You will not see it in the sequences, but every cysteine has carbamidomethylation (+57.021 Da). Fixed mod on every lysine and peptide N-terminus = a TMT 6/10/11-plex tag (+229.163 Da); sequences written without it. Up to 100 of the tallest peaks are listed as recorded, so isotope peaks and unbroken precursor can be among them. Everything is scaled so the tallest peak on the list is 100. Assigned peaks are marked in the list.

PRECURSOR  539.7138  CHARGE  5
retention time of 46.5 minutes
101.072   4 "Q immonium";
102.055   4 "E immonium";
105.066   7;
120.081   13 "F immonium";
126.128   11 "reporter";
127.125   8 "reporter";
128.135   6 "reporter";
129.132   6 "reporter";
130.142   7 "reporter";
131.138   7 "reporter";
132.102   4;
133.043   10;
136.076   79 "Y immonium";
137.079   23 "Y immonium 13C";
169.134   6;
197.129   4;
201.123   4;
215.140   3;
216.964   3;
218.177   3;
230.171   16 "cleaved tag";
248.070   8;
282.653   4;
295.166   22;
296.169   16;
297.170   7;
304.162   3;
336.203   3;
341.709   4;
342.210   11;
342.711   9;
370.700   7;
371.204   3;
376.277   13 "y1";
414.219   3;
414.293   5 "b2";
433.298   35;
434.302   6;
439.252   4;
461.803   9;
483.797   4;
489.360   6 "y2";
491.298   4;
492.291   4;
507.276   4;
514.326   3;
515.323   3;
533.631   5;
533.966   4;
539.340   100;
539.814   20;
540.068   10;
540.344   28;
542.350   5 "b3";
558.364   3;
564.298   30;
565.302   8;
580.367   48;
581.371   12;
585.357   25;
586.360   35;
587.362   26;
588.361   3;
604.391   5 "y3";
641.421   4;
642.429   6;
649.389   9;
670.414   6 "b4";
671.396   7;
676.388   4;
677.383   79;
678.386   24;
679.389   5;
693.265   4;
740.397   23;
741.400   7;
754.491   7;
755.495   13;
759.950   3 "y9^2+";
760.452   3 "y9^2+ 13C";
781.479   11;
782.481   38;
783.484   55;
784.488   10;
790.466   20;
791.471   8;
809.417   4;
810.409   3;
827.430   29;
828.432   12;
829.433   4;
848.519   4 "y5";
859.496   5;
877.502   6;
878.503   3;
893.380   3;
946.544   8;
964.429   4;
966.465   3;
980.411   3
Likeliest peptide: ALQQYTLEPSEKPFDLK (confidence 99%)
Calculated monoisotopic mass: 2693.5249 Da
From protein: Coatomer subunit gamma-1 (Copg1, Q4AEF8)
Position in protein: 561-577
Protein's organism: Rattus norvegicus
Observed mass: 2693.533 Da

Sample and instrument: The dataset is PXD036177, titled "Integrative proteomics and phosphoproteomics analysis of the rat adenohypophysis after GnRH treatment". Sampled organism(s): Rattus norvegicus. Experimental condition: material: adenohypophysis; multiplexed conditions: negative control and GnRH (gonadorelin) treated. The digest was prepared with trypsin. Instrument: Q Exactive HF (fragmentation by HCD).